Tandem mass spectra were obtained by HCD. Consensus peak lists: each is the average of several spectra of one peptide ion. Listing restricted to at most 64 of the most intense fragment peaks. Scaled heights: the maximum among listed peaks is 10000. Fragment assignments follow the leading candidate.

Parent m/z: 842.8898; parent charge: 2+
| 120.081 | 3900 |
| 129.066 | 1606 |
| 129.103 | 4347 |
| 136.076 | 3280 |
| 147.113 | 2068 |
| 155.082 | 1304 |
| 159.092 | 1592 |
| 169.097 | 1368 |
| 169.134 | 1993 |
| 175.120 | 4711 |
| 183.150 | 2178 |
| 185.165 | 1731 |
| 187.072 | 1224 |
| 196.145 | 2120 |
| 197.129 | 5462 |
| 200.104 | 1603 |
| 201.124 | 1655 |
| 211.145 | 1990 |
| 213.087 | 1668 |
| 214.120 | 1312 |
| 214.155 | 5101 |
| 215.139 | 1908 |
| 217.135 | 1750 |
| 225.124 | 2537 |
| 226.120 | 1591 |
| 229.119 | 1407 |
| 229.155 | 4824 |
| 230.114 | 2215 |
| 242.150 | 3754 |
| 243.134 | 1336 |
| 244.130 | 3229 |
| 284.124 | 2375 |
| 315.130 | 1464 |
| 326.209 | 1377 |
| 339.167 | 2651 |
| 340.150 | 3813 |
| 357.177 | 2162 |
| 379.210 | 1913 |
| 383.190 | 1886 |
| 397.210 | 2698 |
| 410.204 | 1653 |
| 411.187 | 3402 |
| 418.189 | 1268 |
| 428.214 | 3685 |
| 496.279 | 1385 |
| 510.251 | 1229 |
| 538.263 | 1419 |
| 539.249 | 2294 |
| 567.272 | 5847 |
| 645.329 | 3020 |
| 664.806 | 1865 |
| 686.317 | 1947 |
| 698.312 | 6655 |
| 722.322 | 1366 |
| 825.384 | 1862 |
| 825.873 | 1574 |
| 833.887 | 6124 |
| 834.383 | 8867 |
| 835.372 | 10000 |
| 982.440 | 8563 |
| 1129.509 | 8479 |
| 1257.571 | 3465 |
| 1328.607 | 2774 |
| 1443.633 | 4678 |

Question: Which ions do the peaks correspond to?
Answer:
* 175.12 = y1 +R
* 379.21 = y3 +GF
* 510.25 = y4 +M
* 567.27 = y5 +G
* 698.31 = y6 +M
* 835.37 = y7 +H
* 418.19 = y7^2
* 982.44 = y8 +F
* 1129.51 = y9 +F
* 1257.57 = y10 +Q
* 1328.61 = y11 +A
* 664.81 = y11^2
* 1443.63 = y12 +D
* 722.32 = y12^2
* 242.15 = b2 +QL
* 357.18 = b3 +D
* 428.21 = b4 +A
* 225.12 = b2-17
* 339.17 = b3-18
* 340.15 = b3-17
* 410.20 = b4-18
* 411.19 = b4-17
* 538.26 = b5-18
* 539.25 = b5-17
* 686.32 = b6-17
* 214.16 = a2
* 833.89 = p-18^2
* 834.38 = p-17^2
* 187.07 = DA internal
* 200.10 = AQ internal
* 201.12 = LD-28 internal
* 229.12 = LD internal
* 315.13 = DAQ internal
* 120.08 = immonium F

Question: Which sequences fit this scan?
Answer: QLDAQFFHMGMGFR - confident

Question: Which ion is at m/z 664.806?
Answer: That peak, m/z 664.806, is y11^2: the last 11 residues (AQFFHMGMGFR), charge 2+.

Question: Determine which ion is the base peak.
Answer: m/z 835.372 is labelled y7, which refers to the last 7 residues (HMGMGFR), charge 1+.

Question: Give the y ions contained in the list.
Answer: y1, y3, y4, y5, y6, y7, y8, y9, y10, y11 and y12.